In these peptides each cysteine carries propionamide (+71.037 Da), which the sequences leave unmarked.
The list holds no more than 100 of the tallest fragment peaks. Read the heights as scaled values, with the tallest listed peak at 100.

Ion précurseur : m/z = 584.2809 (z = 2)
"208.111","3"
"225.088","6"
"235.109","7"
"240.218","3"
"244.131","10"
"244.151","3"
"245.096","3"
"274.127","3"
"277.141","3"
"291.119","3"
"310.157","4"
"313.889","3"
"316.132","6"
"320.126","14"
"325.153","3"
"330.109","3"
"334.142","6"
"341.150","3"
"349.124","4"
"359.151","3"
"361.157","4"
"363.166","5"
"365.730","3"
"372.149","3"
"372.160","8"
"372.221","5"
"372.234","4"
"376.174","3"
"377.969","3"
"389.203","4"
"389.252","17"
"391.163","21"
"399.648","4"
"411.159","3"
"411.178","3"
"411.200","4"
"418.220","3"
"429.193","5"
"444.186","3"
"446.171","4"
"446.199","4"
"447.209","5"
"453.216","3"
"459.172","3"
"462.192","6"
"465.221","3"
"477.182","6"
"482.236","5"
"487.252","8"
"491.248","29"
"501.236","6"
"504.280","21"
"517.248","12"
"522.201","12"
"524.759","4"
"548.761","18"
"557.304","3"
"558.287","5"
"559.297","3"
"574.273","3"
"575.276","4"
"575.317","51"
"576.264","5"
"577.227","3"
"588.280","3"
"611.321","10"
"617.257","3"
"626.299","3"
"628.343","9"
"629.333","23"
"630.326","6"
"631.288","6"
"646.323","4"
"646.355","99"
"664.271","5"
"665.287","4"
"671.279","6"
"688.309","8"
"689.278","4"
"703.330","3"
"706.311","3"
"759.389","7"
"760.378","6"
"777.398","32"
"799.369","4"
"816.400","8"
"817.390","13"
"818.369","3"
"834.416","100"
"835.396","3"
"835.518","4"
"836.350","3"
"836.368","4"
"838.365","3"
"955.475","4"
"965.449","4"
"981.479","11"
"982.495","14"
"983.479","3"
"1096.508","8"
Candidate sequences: {"ADFGMAADKNK": 0.99}
Modifications: none
Precursor error: +7.1 ppm
Intensity explained: 66%
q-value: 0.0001
Protein match: Propionyl-CoA carboxylase beta chain, mitochondrial (PCCB, P05166)
Position in protein: 91-101
Precursor neutral mass: 1166.547 Da
Cleavage: one end was not made by the enzyme
Ion assignments:
244.131 → y2-17
316.132 → b3-18
320.126 → int DFG
334.142 → b3
363.166 → a4
372.221 → y3-17
389.203 → y7^2+
389.252 → y3
391.163 → b4
482.236 → y9-18^2+
487.252 → y4-17
491.248 → y9^2+
504.280 → y4
522.201 → b5
548.761 → y10^2+
557.304 → y5-18
558.287 → y5-17
575.276 → precursor-18^2+
575.317 → y5
628.343 → y6-18
629.333 → y6-17
646.355 → y6
664.271 → b7
759.389 → y7-18
760.378 → y7-17
777.398 → y7
816.400 → y8-18
817.390 → y8-17
834.416 → y8
981.479 → y9
1096.508 → y10

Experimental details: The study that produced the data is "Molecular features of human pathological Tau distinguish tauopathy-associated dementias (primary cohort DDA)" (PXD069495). Biological source: Homo sapiens. Conditions of this sample: material: cerebral cortex; clinical group: Alzheimer disease; extract: sarkosyl-insoluble fraction. Digestion enzyme: trypsin. Data were collected on timsTOF Pro.